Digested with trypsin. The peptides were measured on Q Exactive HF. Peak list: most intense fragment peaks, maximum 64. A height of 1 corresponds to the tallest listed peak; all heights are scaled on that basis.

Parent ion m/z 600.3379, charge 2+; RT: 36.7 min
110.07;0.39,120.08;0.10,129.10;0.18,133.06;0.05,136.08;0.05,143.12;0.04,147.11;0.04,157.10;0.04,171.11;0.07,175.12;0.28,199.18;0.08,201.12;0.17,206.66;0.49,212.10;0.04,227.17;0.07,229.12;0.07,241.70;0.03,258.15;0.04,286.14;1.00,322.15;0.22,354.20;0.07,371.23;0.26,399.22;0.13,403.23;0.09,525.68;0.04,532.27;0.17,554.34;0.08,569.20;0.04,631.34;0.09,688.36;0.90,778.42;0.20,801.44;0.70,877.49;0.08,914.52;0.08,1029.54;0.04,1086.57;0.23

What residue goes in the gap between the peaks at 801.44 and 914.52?
Taking the difference yields 113.08, in agreement with leucine or isoleucine (L/I), residue mass 113.08.

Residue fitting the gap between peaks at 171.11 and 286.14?
For a gap of 115.03, the match is aspartate (D), with residue mass 115.03.

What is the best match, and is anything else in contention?
1. IGDILGVEVER (0.99)

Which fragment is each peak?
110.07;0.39 [unknown],120.08;0.10 [unknown],129.10;0.18 [internal GV-CO],133.06;0.05 [unknown],136.08;0.05 [unknown],143.12;0.04 [a2],147.11;0.04 [unknown],157.10;0.04 [internal GV],171.11;0.07 [b2],175.12;0.28 [y1],199.18;0.08 [internal IL-CO],201.12;0.17 [internal DI-CO],206.66;0.49 [unknown],212.10;0.04 [unknown],227.17;0.07 [internal IL],229.12;0.07 [internal DI],241.70;0.03 [unknown],258.15;0.04 [a3],286.14;1.00 [b3],322.15;0.22 [unknown],354.20;0.07 [unknown],371.23;0.26 [a4],399.22;0.13 [b4],403.23;0.09 [y3],525.68;0.04 [unknown],532.27;0.17 [y4],554.34;0.08 [unknown],569.20;0.04 [unknown],631.34;0.09 [y5],688.36;0.90 [y6],778.42;0.20 [unknown],801.44;0.70 [y7],877.49;0.08 [unknown],914.52;0.08 [y8],1029.54;0.04 [y9],1086.57;0.23 [y10]